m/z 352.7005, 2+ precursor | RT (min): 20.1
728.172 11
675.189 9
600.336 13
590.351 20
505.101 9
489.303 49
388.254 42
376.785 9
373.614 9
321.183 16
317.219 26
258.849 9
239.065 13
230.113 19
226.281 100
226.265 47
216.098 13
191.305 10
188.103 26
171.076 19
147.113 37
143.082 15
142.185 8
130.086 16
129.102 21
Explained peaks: 489.303 (y5+), 388.254 (y4+), 147.113 (y1+), 317.219 (y3+), 188.103 (a2+), 129.102 (y1-H2O+), 590.351 (y6+), 230.113 (internal-TAG), 130.086 (y1-NH3+), 216.098 (b2+)
Proposed peptide: NTTAGLK, confident
Modified residues: none | Chemical formula: C29H53N9O11 | Precursor error: -0.0 ppm | Bonds covered: 5 of 6 | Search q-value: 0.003 | Species: Chlamydomonas reinhardtii | Precursor neutral mass: 703.386 Da | Order not fixed by the main ion series: G5-L6

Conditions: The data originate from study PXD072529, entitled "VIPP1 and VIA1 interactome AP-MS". Species listed for the study: Synechocystis sp. PCC 6803 and Chlamydomonas reinhardtii. The study identifies interaction partners of the chloroplast protein VIA1 and the thylakoid remodelling factor VIPP1, using FLAG and anti-VIPP1 co-immunoprecipitation with mass spectrometry in Chlamydomonas reinhardtii under standard and high light, in wild type and via1 backgrounds, with bead-only or untagged controls. A FLAG IP of a tagged VIA1 ortholog in Synechocystis sp. PCC 6803 tests conservation. Digitonin lysis, anti-VIPP1 (Protein A Dynabeads) or anti-FLAG M2 immunoprecipitation, SDS-PAGE, in-gel reduction, alkylation and trypsin digestion; nano-LC C18 with Orbitrap Exploris 480 FAIMS DDA or Orbitrap Astral DIA. The sample: extract: co-immunoprecipitation eluate, in-gel trypsin digest. Proteins were subjected to digestion with trypsin. Fragmentation | HCD.